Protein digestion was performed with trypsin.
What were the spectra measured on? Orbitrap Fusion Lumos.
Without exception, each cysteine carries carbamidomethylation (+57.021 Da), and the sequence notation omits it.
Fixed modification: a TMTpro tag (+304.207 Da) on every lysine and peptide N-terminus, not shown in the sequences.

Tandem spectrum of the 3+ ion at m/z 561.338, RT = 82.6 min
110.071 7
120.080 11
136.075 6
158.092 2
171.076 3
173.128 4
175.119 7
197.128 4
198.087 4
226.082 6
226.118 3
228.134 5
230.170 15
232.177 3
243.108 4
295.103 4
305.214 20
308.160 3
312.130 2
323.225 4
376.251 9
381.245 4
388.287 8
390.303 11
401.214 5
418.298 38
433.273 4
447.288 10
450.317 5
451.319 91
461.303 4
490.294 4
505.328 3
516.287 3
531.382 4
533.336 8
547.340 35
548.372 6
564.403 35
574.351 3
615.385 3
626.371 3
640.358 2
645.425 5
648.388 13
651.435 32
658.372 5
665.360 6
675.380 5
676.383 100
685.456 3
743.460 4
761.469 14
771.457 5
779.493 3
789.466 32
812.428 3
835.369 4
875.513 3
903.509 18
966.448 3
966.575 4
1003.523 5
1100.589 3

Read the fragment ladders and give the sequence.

Neutral mass 1680.992 Da (precursor m/z 561.338, 3+).

Beginning at water plus a proton (19.018), read the y ions from the C-terminus:
y1 451.319: +432.301 = K(+304.21)
y2 564.403: +113.084 = L/I
y3 651.435: +87.032 = S
y4 779.493: +128.058 = Q
Remaining mass between the last y ion and MH+: 902.51 = a stretch of undetermined residues

b series, read from the N-terminus, starting from a proton (1.007):
b1 418.298: +417.291 = L/I with the terminal +304.21
b2 547.340: +129.042 = E
b3 676.383: +129.043 = E
b4 789.466: +113.083 = L/I
b5 903.509: +114.043 = N

Result: IEELNQSLK, 1680.991 Da (calculated). Note that the steps do not separate L from I.

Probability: 0.99
Fragment matches:
451.319  y_1
564.403  y_2
651.435  y_3
779.493  y_4
418.298  b_1
547.340  b_2
676.383  b_3
789.466  b_4
903.509  b_5
381.245  y_4-H2O²⁺
658.372  b_3-H2O
771.457  b_4-H2O
1100.589  b_7-H2O
390.303  a_1
648.388  a_3
761.469  a_4
875.513  a_5
228.134  int(LN)
243.108  int(NQ)
305.214  tag ion